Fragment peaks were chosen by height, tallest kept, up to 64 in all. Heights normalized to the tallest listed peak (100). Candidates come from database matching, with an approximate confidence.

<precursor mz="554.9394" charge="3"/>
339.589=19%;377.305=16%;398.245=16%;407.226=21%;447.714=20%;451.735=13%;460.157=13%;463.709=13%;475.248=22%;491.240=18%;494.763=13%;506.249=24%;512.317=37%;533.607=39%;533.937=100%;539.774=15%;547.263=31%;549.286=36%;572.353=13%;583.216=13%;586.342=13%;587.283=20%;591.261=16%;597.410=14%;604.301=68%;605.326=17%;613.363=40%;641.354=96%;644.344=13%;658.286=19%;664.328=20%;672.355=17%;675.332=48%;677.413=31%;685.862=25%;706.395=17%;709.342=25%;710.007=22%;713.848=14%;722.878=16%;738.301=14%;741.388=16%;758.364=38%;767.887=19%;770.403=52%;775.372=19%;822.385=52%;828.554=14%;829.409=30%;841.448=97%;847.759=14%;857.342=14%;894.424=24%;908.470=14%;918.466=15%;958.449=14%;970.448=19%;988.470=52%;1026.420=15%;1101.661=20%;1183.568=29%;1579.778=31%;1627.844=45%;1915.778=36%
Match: IRELEEAM[+15.9949]AGERDK
Confidence: 99%
Modifications: oxidation on M8
Formula: C67H115N21O26S
Bonds covered: 7 of 13
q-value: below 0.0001
Taxon: Homo sapiens
Measured neutral mass: 1661.796 Da
Order taken from the database: R2-L4, G10-K14
Explained peaks:
841.45	b7
641.35	b5
604.30	y5
988.47	b8
822.39	y7
770.40	b6
675.33	y6
613.36	a5
533.61	parent-CH4SO³⁺
512.32	b4
829.41	y8-CH4SO
587.28	y5-NH3
775.37	y13²⁺
970.45	b8-H2O
958.45	y9-CH4SO

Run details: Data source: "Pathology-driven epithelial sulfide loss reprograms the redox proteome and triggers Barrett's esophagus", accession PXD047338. The sample analysed here came from Homo sapiens. enzyme=trypsin. Instrument | timsTOF Pro 2.